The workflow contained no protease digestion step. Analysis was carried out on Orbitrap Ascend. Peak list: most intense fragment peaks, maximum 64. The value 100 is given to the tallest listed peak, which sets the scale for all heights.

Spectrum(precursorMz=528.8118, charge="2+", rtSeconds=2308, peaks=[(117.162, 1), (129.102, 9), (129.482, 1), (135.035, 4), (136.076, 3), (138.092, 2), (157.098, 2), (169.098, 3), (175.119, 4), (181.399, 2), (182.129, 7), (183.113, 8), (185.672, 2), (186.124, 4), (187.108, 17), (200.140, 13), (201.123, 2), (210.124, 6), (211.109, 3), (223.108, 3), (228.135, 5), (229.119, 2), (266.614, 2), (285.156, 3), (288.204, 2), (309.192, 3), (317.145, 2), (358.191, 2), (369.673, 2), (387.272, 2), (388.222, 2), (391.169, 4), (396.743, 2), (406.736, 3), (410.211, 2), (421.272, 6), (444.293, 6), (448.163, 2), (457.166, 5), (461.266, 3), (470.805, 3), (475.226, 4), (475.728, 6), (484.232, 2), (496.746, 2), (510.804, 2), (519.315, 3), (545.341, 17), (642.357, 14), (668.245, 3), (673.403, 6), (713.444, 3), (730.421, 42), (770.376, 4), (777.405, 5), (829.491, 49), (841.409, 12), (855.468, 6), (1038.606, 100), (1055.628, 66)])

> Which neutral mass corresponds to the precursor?
The neutral mass is 1055.609 Da, from (m/z − 1.00728) × 2.

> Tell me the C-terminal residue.
Arginine, R.

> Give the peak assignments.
{"y1": 175.119, "y2": 288.204, "y3": 387.272, "y4": 444.293, "y5": 545.341, "y6": 673.403, "y7": 730.421, "y8": 829.491, "b2": 228.135, "y8-NH3^2": 406.736, "b2-H2O": 210.124, "b2-NH3": 211.109, "b3-H2O": 309.192, "a2": 200.140, "int VGQ": 285.156}

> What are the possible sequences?
QVVGQTGVIR
Estimated confidence: 99%